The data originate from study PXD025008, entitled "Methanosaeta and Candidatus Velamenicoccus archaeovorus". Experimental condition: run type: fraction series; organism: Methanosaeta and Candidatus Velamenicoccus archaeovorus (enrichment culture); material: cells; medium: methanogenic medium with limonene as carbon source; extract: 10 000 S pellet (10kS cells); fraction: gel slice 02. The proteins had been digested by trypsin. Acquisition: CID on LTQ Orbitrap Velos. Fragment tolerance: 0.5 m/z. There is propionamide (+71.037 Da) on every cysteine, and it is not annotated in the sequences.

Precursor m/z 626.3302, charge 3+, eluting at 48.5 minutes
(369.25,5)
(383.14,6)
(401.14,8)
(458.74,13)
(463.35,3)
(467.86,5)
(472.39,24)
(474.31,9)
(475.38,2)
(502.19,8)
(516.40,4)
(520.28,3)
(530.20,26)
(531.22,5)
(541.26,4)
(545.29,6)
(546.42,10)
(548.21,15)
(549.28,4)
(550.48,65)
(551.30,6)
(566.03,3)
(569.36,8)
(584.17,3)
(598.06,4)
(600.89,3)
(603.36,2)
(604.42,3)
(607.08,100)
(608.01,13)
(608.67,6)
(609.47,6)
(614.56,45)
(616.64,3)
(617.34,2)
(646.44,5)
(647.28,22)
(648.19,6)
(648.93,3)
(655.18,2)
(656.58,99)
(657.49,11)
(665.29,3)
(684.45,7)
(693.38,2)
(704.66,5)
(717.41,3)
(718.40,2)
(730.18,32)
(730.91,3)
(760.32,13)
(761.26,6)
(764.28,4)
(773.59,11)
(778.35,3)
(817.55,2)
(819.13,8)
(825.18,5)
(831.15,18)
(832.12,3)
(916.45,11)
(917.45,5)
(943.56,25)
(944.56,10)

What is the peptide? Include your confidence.
ESDSFVLRPEATASVIR (confidence 99%)

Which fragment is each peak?
401.14 b4-H2O+; 458.74 b8-H2O++; 472.39 y9++; 474.31 y4+; 475.38 y4+ iso1; 545.29 y5+; 548.21 b5-H2O+; 549.28 b5-H2O+ iso1; 550.48 y10++; 607.08 y11++; 646.44 y6+; 647.28 b6-H2O+; 648.19 b6-H2O+ iso1; 656.58 y12++; 665.29 b6+; 717.41 y7+; 730.18 y13++; 760.32 b7-H2O+; 761.26 b7-H2O+ iso1; 773.59 y14++; 778.35 b7+; 831.15 y15++; 916.45 b8-H2O+; 917.45 b8-H2O+ iso1; 943.56 y9+; 944.56 y9+ iso1

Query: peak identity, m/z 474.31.
The ion at m/z 474.31 is y4+, corresponding to the last 4 residues (SVIR), charge 1+.

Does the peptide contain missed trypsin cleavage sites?
None present.

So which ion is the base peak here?
m/z 607.08 is assigned as y11++, that is, the last 11 residues (LRPEATASVIR), charge 2+.